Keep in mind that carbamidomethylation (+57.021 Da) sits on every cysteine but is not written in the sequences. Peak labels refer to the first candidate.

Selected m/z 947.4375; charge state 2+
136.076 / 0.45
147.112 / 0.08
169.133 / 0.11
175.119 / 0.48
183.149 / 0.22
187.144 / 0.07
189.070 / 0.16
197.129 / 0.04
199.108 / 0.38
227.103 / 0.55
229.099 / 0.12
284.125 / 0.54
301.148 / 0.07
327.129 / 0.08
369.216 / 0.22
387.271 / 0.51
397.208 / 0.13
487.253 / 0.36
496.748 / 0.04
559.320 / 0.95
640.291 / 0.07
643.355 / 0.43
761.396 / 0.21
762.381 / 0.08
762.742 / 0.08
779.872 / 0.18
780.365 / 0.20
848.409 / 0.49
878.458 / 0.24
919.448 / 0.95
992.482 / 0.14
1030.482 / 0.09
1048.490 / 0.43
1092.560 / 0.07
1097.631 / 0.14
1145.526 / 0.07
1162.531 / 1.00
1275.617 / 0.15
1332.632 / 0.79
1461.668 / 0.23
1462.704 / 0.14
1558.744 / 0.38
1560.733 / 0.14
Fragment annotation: {"y1": 175.119, "b2": 189.070, "int. PE-CO": 199.108, "int. PE": 227.103, "int. PEG": 284.125, "y3": 387.271, "int. PEGL": 397.208, "y5": 559.320, "int. PEGLNE": 640.291, "y15(2+)": 779.872, "y8": 848.409, "y9": 919.448, "y10-H2O": 1030.482, "y10": 1048.490, "y11": 1162.531, "y12": 1275.617, "y13": 1332.632, "y14": 1461.668, "y15": 1558.744}
Proposed sequence: MGFPEGLNEASSDGDVLR [99%]
Elemental formula: C79H124N22O30S
Explained intensity: 69%
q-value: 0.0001

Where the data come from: The origin of the sample is Arabidopsis thaliana. Conditions of this sample: strain: Col-0; material: roots; treatment: naphthyl acetic acid; dose: 5 µM; time: 3 days after treatment (17 days growth); medium: 0.3x Murashige and Skoog, 1% sucrose, liquid; extract: anti-GFP co-immunoprecipitation of crosslinked microsomes. Enzyme used for proteolysis: trypsin. Source instrument: Q Exactive.